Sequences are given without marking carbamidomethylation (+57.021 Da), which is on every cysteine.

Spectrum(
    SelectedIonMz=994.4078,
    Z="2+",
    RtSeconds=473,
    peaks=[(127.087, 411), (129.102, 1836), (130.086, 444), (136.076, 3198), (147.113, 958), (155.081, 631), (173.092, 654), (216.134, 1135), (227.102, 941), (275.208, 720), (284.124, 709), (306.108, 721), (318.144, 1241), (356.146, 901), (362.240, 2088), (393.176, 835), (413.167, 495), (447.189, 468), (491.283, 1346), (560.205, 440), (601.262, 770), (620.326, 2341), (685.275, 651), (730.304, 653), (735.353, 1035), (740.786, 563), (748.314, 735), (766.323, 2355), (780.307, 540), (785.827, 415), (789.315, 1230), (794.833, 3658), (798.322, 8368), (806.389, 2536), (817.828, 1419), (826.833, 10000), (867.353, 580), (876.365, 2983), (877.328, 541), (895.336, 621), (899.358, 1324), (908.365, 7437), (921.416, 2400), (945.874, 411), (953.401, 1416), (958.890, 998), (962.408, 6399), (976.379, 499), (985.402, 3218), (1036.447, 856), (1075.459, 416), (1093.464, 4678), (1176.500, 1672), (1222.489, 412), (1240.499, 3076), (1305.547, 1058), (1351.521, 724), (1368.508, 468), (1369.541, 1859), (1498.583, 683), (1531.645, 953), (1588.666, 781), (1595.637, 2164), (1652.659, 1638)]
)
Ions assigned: 129.102 y1-H2O+, 130.086 y1-NH3+, 136.076 imm(Y), 147.113 y1+, 155.081 b2-H2O+, 173.092 b2+, 216.134 internal SK, 227.102 internal PE, 275.208 y2+, 284.124 internal GPE, 318.144 b3-H2O+, 356.146 internal PEE, 362.240 y3+, 393.176 b4+, 413.167 internal GPEE, 447.189 internal YGPE, 491.283 y4+, 560.205 internal PEEM[+15.9949]G, 601.262 b6-H2O+, 620.326 y5+, 685.275 y12++, 730.304 b7-H2O+, 735.353 y6+, 740.786 y13-H2O++, 748.314 b7+, 766.323 y14-CH4SO++, 789.315 y14-H2O++, 794.833 y15-CH4SO++, 798.322 y14++, 806.389 y7+, 817.828 y15-H2O++, 826.833 y15++, 876.365 y16-CH4SO++, 899.358 y16-H2O++, 908.365 y16++, 921.416 y8+, 958.890 y17++, 962.408 prec-CH4SO++, 985.402 prec-H2O++, 1036.447 y9+, 1075.459 y10-H2O+, 1093.464 y10+, 1176.500 y11-CH4SO+, 1222.489 y11-H2O+, 1240.499 y11+, 1305.547 y12-CH4SO+, 1351.521 y12-H2O+, 1369.541 y12+, 1498.583 y13+, 1531.645 y14-CH4SO+, 1588.666 y15-CH4SO+, 1595.637 y14+, 1652.659 y15+
Match: ATYGPEEM[+15.9949]GDDADEESKK
Probability correct: 99%
Calculated mass: 1986.8000 Da | Intensity explained: 94% | Backbone bonds with an ion: 17 of 17 | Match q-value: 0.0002 | Observed mass: 1986.801 Da

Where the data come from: Digest: trypsin. Fragmentation mode: HCD.